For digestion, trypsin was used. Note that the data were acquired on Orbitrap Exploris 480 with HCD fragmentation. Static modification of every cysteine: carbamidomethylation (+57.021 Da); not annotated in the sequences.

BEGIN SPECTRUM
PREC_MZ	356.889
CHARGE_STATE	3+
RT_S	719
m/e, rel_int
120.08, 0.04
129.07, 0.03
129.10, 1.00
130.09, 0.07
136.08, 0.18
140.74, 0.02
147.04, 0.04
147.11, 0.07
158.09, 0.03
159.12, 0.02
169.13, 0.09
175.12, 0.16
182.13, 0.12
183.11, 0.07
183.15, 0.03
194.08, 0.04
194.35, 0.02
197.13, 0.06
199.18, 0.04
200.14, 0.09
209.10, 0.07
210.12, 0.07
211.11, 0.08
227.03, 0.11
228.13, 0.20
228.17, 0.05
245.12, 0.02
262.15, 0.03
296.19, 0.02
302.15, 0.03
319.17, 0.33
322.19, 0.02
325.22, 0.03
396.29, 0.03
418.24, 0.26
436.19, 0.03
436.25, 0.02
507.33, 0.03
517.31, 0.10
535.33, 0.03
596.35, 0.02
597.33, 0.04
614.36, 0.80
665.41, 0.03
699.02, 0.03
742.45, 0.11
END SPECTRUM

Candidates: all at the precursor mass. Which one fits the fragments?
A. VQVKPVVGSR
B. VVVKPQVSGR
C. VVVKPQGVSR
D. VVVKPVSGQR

Candidate A. b and y ions matched: 8 for A, 3 for B, 3 for C and 1 for D.

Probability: 0.99
Interpreted peaks: 158.09 -> y1-NH3; 169.13 -> int(PV-CO); 175.12 -> y1; 197.13 -> int(PV); 200.14 -> a2; 210.12 -> b2-H2O; 211.11 -> b2-NH3; 228.13 -> b2; 228.17 -> int(VK); 245.12 -> y2-NH3; 262.15 -> y2; 296.19 -> int(PVV); 302.15 -> y3-NH3; 319.17 -> y3; 325.22 -> int(VKP); 418.24 -> y4; 517.31 -> y5; 596.35 -> y6-H2O; 597.33 -> y6-NH3; 614.36 -> y6; 742.45 -> y7